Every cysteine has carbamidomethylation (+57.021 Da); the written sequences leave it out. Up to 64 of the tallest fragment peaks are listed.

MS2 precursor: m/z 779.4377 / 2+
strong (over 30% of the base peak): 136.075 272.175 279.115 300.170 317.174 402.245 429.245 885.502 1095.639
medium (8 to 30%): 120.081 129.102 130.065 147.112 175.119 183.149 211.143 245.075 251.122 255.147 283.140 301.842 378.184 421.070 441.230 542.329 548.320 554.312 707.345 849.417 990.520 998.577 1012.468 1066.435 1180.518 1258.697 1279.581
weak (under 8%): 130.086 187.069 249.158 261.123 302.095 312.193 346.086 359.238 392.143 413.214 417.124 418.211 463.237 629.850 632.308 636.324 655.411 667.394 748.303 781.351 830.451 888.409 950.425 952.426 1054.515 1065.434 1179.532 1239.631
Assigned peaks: 147.112 [y1], 429.245 [y4], 542.329 [y5], 655.411 [y6], 885.502 [y8], 998.577 [y9], 1095.639 [y10], 548.320 [y10^2+], 1258.697 [y11], 629.850 [y11^2+], 300.170 [b2], 463.237 [b3], 129.102 [y1-H2O], 130.086 [y1-NH3], 272.175 [a2], 183.149 [internal-PI-CO], 211.143 [internal-PI], 261.123 [internal-YP], 283.140 [internal-PGQ], 312.193 [internal-PIT], 441.230 [internal-PITE], 136.075 [imm Y]
Peptide: WLYPITEILPGQK - high
PTMs: none | Cleavages seen: 8 of 12 | Protein: Multicopper oxidase (SMACR_09228, A0A8S8ZGI2) | Neutral mass: 1556.861 Da | Order not fixed by the main ion series: W1-L2, T6-E7, P10-Q12

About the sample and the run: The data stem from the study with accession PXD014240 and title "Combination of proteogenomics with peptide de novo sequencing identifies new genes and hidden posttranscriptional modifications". Sampled organism(s): Sordaria macrospora. Sample conditions: strain: R19027 (wild type); genotype: wild type; genome: PRJNA391581; material: mycelium; time: 7 days; medium: BMM liquid medium; method: trypsin digestion, pH 8. Proteolysis was carried out with trypsin.